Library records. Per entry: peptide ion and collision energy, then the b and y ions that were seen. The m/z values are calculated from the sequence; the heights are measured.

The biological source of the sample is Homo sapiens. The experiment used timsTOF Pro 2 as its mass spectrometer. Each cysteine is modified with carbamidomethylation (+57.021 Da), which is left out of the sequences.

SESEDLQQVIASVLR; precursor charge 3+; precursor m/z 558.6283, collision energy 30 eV
pico 387.27 intens. 414 = y3
pico 474.30 intens. 424 = y4
pico 545.34 intens. 999 = y5
pico 548.18 intens. 220 = b5
pico 658.42 intens. 256 = y6
pico 661.27 intens. 544 = b6
pico 729.40 intens. 340 = y13^2+
pico 757.49 intens. 199 = y7
pico 789.33 intens. 258 = b7
pico 885.55 intens. 296 = y8
pico 917.38 intens. 217 = b8
pico 1126.69 intens. 289 = y10

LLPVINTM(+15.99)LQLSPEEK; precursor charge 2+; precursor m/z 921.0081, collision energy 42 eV
pico 324.23 intens. 615 = b3
pico 423.30 intens. 426 = b4
pico 502.25 intens. 913 = y4
pico 536.38 intens. 536 = b5
pico 589.28 intens. 999 = y5
pico 830.43 intens. 196 = y7
pico 898.51 intens. 230 = b8
pico 943.51 intens. 340 = y8
pico 1011.59 intens. 230 = b9
pico 1305.64 intens. 460 = y11

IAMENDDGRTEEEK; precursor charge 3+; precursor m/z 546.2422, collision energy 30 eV
pico 405.20 intens. 778 = y3
pico 534.24 intens. 488 = y4
pico 596.76 intens. 642 = y10^2+
pico 616.76 intens. 610 = b11^2+
pico 635.29 intens. 999 = y5
pico 661.28 intens. 791 = y11^2+
pico 681.29 intens. 732 = b12^2+
pico 726.80 intens. 899 = y12^2+
pico 762.32 intens. 542 = y13^2+
pico 848.41 intens. 393 = y7
pico 1078.46 intens. 538 = y9

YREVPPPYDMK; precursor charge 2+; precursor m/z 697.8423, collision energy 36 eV
pico 278.15 intens. 999 = y2
pico 449.21 intens. 793 = b3
pico 548.28 intens. 634 = b4
pico 556.24 intens. 666 = y4
pico 645.34 intens. 565 = b5
pico 742.39 intens. 772 = b6
pico 750.35 intens. 486 = y6
pico 839.44 intens. 465 = b7
pico 847.40 intens. 460 = y7
pico 1002.50 intens. 270 = b8
pico 1117.53 intens. 824 = b9
pico 1248.57 intens. 328 = b10

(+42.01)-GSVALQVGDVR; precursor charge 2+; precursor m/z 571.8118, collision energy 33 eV
pico 357.18 intens. 665 = b4
pico 446.24 intens. 633 = y4
pico 470.26 intens. 761 = b5
pico 545.30 intens. 915 = y5
pico 598.32 intens. 326 = b6
pico 673.36 intens. 999 = y6
pico 697.39 intens. 467 = b7
pico 786.45 intens. 951 = y7

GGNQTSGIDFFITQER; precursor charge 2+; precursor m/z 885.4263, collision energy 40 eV
pico 229.09 intens. 261 = b3
pico 304.16 intens. 359 = y2
pico 357.15 intens. 448 = b4
pico 432.22 intens. 243 = y3
pico 458.20 intens. 171 = b5
pico 533.27 intens. 999 = y4
pico 545.23 intens. 332 = b6
pico 602.25 intens. 256 = b7
pico 646.35 intens. 311 = y5
pico 715.34 intens. 327 = b8
pico 793.42 intens. 345 = y6
pico 830.36 intens. 280 = b9
pico 940.49 intens. 287 = y7
pico 977.43 intens. 200 = b10
pico 1055.52 intens. 306 = y8
pico 1124.50 intens. 298 = b11
pico 1168.60 intens. 134 = y9
pico 1225.62 intens. 330 = y10
pico 1237.58 intens. 206 = b12
pico 1312.65 intens. 227 = y11
pico 1338.63 intens. 195 = b13
pico 1413.70 intens. 227 = y12
pico 1655.80 intens. 174 = y14

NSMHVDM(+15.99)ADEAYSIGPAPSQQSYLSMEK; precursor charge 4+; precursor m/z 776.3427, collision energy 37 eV
pico 494.23 intens. 690 = y4
pico 509.19 intens. 753 = b9^2+
pico 573.71 intens. 813 = b10^2+
pico 607.31 intens. 472 = y5
pico 609.23 intens. 646 = b11^2+
pico 649.31 intens. 491 = y11^2+
pico 690.76 intens. 440 = b12^2+
pico 733.35 intens. 999 = y13^2+
pico 734.28 intens. 543 = b13^2+
pico 761.86 intens. 919 = y14^2+
pico 770.38 intens. 103 = y6
pico 818.41 intens. 107 = y15^2+
pico 819.33 intens. 420 = b15^2+
pico 831.31 intens. 543 = b7
pico 857.41 intens. 559 = y7
pico 943.45 intens. 484 = y17^2+
pico 985.47 intens. 305 = y8
pico 1146.42 intens. 309 = b10
pico 1200.56 intens. 91 = y10
pico 1217.46 intens. 210 = b11
pico 1297.61 intens. 214 = y11

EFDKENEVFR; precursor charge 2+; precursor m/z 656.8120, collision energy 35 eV
pico 322.19 intens. 905 = y2
pico 421.26 intens. 729 = y3
pico 520.24 intens. 999 = b4
pico 649.28 intens. 496 = b5
pico 664.34 intens. 647 = y5
pico 763.33 intens. 616 = b6
pico 793.38 intens. 597 = y6
pico 892.37 intens. 911 = b7
pico 921.48 intens. 402 = y7
pico 1036.51 intens. 528 = y8